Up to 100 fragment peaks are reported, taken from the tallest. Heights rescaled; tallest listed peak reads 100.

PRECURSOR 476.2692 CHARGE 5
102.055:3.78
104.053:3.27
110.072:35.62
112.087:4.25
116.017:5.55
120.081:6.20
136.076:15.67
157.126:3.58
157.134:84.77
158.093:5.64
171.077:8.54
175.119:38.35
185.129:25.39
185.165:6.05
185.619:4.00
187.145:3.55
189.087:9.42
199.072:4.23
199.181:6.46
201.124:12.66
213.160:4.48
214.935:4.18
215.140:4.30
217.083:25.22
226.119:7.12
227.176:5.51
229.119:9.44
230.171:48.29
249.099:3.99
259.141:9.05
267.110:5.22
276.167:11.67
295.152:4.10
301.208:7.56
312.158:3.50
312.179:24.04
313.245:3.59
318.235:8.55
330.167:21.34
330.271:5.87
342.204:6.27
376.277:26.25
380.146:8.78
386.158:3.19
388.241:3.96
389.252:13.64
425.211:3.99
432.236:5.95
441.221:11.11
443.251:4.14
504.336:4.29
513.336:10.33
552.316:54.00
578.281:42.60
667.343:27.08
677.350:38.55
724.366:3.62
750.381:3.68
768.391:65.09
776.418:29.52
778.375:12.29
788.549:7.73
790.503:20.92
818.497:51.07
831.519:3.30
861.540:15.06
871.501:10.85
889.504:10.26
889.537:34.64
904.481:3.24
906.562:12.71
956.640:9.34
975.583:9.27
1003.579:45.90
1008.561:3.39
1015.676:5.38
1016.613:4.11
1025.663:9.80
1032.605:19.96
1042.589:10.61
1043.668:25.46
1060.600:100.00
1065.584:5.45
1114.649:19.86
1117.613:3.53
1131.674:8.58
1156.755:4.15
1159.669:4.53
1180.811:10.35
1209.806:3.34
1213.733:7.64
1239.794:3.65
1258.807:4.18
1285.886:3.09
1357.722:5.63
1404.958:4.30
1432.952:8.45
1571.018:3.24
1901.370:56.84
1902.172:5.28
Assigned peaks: b6 at 1060.60; b3 at 818.50; whole tag at 230.17; b5 at 1003.58; y4 at 578.28; y5 at 677.35; y1 at 175.12; immonium H at 110.07; b4 at 889.54; y6 at 776.42; y2 at 312.18; internal-TDL at 330.17; a3 at 790.50; a6 at 1032.61; a4 at 861.54; y3 at 441.22; b6-H2O at 1042.59; y7 at 889.50; a5 at 975.58; a7 at 1131.67; b1 at 301.21; internal-DLL at 342.20; y1-NH3 at 158.09; b9-H2O at 1357.72; b7 at 1159.67; immonium R-NH3 at 112.09; internal-TDLL at 443.25; y2-NH3 at 295.15; immonium E at 102.06; y9 at 1117.61; internal-TDL-H2O at 312.16
Match: [+229.1629]-AC[+57.0215]K[+229.1629]ANGVTDLLVVHEHR (confidence 99%)
Modified residues: a TMT 6/10/11-plex tag on the N-terminus, carbamidomethylation on C2 and a TMT 6/10/11-plex tag on K3 | Calculated monoisotopic mass: 2376.3102 Da | Mass error: -0.2 ppm | Share of listed intensity explained: 46% | Backbone bonds with an ion: 14 of 16 | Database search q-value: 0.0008 | From protein: U3 small nucleolar ribonucleoprotein protein IMP4 (IMP4, Q96G21)

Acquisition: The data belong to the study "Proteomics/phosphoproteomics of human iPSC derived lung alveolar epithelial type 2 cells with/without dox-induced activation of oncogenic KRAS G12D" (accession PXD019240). In terms of species, the sample is from Homo sapiens. Sample details: strain: iPSC line with NKX2-1 GFP and SFTPC tdTomato reporters; material: iPSC-derived alveolar epithelial type 2 cells; genotype: doxycycline-inducible KRAS G12D in AAVS1; extract: whole proteome; tmt mix: doxycycline vs vehicle. Protease for the digest: trypsin. Recorded on Q Exactive HF-X. Fragment m/z values are singly charged equivalents where a charge could be assigned, and as recorded otherwise.